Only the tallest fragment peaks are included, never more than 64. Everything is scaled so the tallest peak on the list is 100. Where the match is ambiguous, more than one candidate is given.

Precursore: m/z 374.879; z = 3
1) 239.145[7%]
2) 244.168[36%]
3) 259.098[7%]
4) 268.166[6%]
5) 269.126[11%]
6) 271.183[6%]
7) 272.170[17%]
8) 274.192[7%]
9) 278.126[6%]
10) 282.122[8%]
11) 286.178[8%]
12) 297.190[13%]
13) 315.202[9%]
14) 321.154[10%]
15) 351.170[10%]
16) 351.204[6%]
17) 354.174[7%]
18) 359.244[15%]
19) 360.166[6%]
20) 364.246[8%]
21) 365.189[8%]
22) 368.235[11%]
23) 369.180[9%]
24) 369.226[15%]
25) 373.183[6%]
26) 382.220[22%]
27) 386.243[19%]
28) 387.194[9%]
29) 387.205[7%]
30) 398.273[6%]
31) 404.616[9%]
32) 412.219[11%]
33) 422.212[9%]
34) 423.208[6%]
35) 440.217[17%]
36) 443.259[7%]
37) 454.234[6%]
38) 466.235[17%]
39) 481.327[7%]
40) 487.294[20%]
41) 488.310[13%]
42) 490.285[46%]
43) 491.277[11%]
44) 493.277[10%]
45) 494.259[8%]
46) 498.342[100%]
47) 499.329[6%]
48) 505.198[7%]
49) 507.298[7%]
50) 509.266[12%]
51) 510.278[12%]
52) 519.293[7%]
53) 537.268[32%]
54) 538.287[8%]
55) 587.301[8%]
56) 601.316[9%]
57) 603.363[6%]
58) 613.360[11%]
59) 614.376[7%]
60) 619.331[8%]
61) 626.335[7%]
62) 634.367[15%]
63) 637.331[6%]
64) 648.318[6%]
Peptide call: [Glu->pyro-Glu]-EEKPAVTAAPK (prob. 0.45)
Fragment ions: y2+ 244.168 | y3+ 315.202 | b3-H2O+ 351.170 | y4-H2O+ 368.235 | b3+ 369.180 | y4+ 386.243 | b4+ 466.235 | y5+ 487.294 | b5+ 537.268

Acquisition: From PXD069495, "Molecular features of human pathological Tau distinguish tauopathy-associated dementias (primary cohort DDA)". The sample material stems from Homo sapiens. Digestion protease: trypsin. Instrument of acquisition: timsTOF Pro.